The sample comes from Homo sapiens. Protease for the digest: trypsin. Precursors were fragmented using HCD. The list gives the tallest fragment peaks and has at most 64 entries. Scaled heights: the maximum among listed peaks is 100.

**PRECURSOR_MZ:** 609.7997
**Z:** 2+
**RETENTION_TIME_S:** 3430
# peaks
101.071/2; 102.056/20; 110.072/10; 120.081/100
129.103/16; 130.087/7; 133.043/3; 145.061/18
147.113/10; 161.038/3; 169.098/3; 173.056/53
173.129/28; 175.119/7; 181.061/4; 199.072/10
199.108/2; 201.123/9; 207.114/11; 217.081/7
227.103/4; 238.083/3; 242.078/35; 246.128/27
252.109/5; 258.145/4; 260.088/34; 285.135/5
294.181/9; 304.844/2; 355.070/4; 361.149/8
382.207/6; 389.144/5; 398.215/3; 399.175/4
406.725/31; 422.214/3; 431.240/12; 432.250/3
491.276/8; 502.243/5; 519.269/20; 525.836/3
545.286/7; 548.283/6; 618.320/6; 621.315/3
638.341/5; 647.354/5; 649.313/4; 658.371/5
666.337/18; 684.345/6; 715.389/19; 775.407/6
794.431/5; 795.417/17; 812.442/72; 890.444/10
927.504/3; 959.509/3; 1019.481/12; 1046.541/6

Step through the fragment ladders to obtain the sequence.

Precursor (2+) at m/z 609.7997: neutral mass 1217.585 Da.

y series, reading in from the C-terminus, initial value water plus a proton (19.018):
y1 147.113: +128.095 = K
y2 294.181: +147.068 = F
y3 431.240: +137.059 = H
y4 545.286: +114.046 = N
y5 658.371: +113.085 = L/I
y6 715.389: +57.018 = G
y7 812.442: +97.053 = P
y8 959.509: +147.067 = F
y9 1046.541: +87.032 = S
Gap from the last y ion to MH+: 172.05 = a gap consistent with D + G

Reading the b ions from the N-terminus, with a proton (1.007) as the start:
b(n) 173.056: +172.049 = a gap consistent with D + G
b(n) 260.088: +87.032 = S

Reading, N- to C-terminus: <172.049>SFPGLNHFK (unresolved stretches are given as masses). Any L could be I.

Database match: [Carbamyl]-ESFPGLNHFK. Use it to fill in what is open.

172.049 Da is [Carbamyl]-E, whose residues add up to 172.048.
Peptide mass: 1217.583 Da (calculated).

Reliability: secure, 99%
Peaks accounted for: 120.081 -> imm. F | 812.442 -> y7 | 173.056 -> b1 | 242.078 -> b2-18 | 260.088 -> b2 | 406.725 -> y7(2+) | 102.056 -> imm. E | 519.269 -> int. PGLNH | 715.389 -> y6 | 666.337 -> int. PGLNHF | 145.061 -> a1 | 795.417 -> y7-17 | 129.103 -> y1-18 | 431.240 -> y3 | 147.113 -> y1 | 110.072 -> imm. H | 294.181 -> y2 | 130.087 -> y1-17 | 545.286 -> y4 | 382.207 -> int. PGLN | 1046.541 -> y9 | 252.109 -> int. NH | 658.371 -> y5 | 285.135 -> int. HF | 389.144 -> b3-18 | 399.175 -> int. NHF | 422.214 -> int. GLNH | 398.215 -> y7-17(2+) | 959.509 -> y8